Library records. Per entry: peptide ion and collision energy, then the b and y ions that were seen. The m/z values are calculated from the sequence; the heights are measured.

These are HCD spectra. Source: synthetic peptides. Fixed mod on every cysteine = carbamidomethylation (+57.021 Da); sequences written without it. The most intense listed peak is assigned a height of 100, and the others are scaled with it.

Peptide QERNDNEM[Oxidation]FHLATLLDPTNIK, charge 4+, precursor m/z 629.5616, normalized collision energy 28
147.113 5 "y1"
260.197 2 "y2"
286.674 40 "y5^2"
344.187 10 "y6^2"
374.240 4 "y3"
400.729 2 "y7^2"
457.271 2 "y8^2"
475.287 8 "y4"
534.904 6 "b13^3"
572.340 100 "y5"
643.279 4 "b5"
659.267 5 "b10^2"
687.367 51 "y6"
715.810 8 "b11^2"
751.328 14 "b12^2"
796.393 3 "y20^3"
800.451 18 "y7"
801.852 40 "b13^2"
858.394 30 "b14^2"
914.936 6 "b15^2"
972.449 9 "b16^2"

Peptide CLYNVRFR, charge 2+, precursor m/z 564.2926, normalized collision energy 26
175.119 67 "y1"
274.122 100 "b2"
322.187 26 "y2"
427.735 14 "y6^2"
437.185 30 "b3"
478.288 6 "y3"
484.277 7 "y7^2"
551.228 6 "b4"
650.297 6 "b5"
691.400 19 "y5"
806.398 30 "b6"
854.463 40 "y6"
953.466 38 "b7"

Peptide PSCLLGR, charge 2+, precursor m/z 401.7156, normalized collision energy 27
175.119 4 "y1"
185.092 15 "b2"
232.140 8 "y2"
309.673 2 "y5^2"
345.123 6 "b3"
345.224 13 "y3"
353.189 1 "y6^2"
458.207 3 "b4"
458.309 18 "y4"
571.291 1 "b5"
618.339 50 "y5"
705.371 100 "y6"

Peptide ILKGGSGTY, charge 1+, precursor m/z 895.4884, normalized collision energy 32
182.081 4 "y1"
227.175 8 "b2"
283.129 8 "y2"
340.150 3 "y3"
355.270 6 "b3"
412.292 20 "b4"
469.313 12 "b5"
541.225 14 "y6"
556.345 13 "b6"
613.367 10 "b7"
669.320 100 "y7"
714.414 16 "b8"
782.404 19 "y8"

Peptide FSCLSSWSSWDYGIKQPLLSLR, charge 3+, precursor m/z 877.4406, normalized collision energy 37
175.119 20 "y1"
235.108 17 "b2"
288.203 6 "y2"
375.235 15 "y3"
395.138 16 "b3"
488.319 7 "y4"
601.403 9 "y5"
644.393 16 "y11^2"
698.456 100 "y6"
701.906 8 "y12^2"
826.515 49 "y7"
881.978 6 "y15^2"
954.609 67 "y8"
975.018 6 "y16^2"
1062.050 10 "y18^2"
1067.693 20 "y9"
1124.715 65 "y10"
1287.778 51 "y11"
1402.805 33 "y12"
1588.885 15 "y13"
1675.917 9 "y14"
1762.949 9 "y15"

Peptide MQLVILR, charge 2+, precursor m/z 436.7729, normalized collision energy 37
175.119 46 "y1"
250.681 1 "y4^2"
260.106 34 "b2"
288.203 15 "y2"
373.190 6 "b3"
401.287 29 "y3"
500.355 52 "y4"
613.440 100 "y5"
741.498 25 "y6"

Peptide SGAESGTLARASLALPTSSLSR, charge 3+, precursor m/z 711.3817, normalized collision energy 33
145.061 15 "b2"
175.119 6 "y1"
216.098 16 "b3"
345.140 8 "b4"
374.203 29 "y7^2"
432.173 2 "b5"
462.267 2 "y4"
465.736 2 "b10^2"
501.254 4 "b11^2"
544.770 5 "b12^2"
549.299 11 "y5"
601.312 3 "b13^2"
636.831 3 "b14^2"
650.347 13 "y6"
679.891 6 "y13^2"
715.410 7 "y14^2"
747.400 100 "y7"
771.952 7 "y15^2"
822.476 9 "y16^2"
850.986 29 "y17^2"
860.484 11 "y8"
894.502 52 "y18^2"
931.521 11 "y9"
959.024 22 "y19^2"
994.542 5 "y20^2"
1044.605 3 "y10"
1088.533 4 "b12"
1201.617 2 "b13"
1272.654 12 "b14"
1385.738 10 "b15"

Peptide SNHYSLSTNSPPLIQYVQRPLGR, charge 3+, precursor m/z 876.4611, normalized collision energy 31
175.119 8 "y1"
339.141 42 "b3"
442.277 10 "y4"
502.204 16 "b4"
589.237 10 "b5"
702.321 6 "b6"
768.954 23 "y13^2"
812.470 11 "y14^2"
869.492 13 "y15^2"
920.015 18 "y16^2"
963.531 62 "y17^2"
1063.589 100 "y19^2"
1145.121 50 "y20^2"
1213.651 5 "y21^2"

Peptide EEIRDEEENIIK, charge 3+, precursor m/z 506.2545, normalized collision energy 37
147.113 100 "y1"
187.144 8 "y3^2"
244.166 12 "y4^2"
259.092 11 "b2"
260.197 81 "y2"
373.281 15 "y3"
487.324 15 "y4"
573.293 11 "y9^2"
616.366 18 "y5"
629.836 13 "y10^2"
643.305 7 "b5"
694.357 6 "y11^2"
745.409 7 "y6"
772.347 5 "b6"
1030.432 6 "b8"
1144.475 13 "b9"

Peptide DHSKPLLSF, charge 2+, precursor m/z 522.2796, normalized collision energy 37
166.086 63 "y1"
253.093 100 "b2"
253.118 50 "y2"
283.140 2 "b5^2"
339.682 5 "b6^2"
340.125 21 "b3"
366.202 4 "y3"
396.224 4 "b7^2"
439.740 3 "b8^2"
464.766 4 "y8^2"
468.220 11 "b4"
565.273 3 "b5"
576.339 11 "y5"
678.357 11 "b6"
704.434 4 "y6"
791.441 15 "b7"

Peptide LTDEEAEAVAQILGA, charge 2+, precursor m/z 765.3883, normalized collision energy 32
147.076 23 "y2"
215.139 19 "b2"
260.160 43 "y3"
330.166 6 "b3"
373.245 7 "y4"
459.209 5 "b4"
588.251 15 "b5"
659.288 20 "b6"
788.331 29 "b7"
859.368 87 "b8"
958.436 100 "b9"
1029.474 41 "b10"
1157.532 30 "b11"
1270.616 7 "b12"

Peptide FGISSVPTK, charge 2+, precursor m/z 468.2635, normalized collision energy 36
147.113 12 "y1"
205.097 14 "b2"
248.160 13 "y2"
318.181 1 "b3"
345.213 100 "y3"
405.213 1 "b4"
444.282 4 "y4"
492.245 1 "b5"
531.314 4 "y5"
618.346 21 "y6"
731.430 3 "y7"
788.451 7 "y8"

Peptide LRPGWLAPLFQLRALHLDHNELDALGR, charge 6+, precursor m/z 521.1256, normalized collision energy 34
173.116 1 "y3^2"
175.119 12 "y1"
208.634 2 "y4^2"
232.140 28 "y2"
270.192 25 "b2"
305.677 18 "b5^2"
322.690 1 "y6^2"
345.224 28 "y3"
362.219 35 "b6^2"
397.737 45 "b7^2"
416.262 62 "y4"
424.267 14 "b4"
446.264 1 "b8^2"
512.762 25 "y9^2"
525.274 1 "y14^3"
531.289 79 "y5"
570.276 8 "y10^2"
577.308 2 "y15^3"
610.346 100 "b5"
615.003 4 "y16^3"
626.818 8 "y11^2"
644.373 38 "y6"
657.689 11 "y17^3"
706.712 79 "y18^3"
723.430 60 "b6"
744.406 62 "y19^3"
773.415 21 "y7"
776.757 13 "y20^3"
794.467 19 "b7"
800.436 2 "y21^3"
887.458 21 "y8"
1024.517 6 "y9"
1139.544 4 "y10"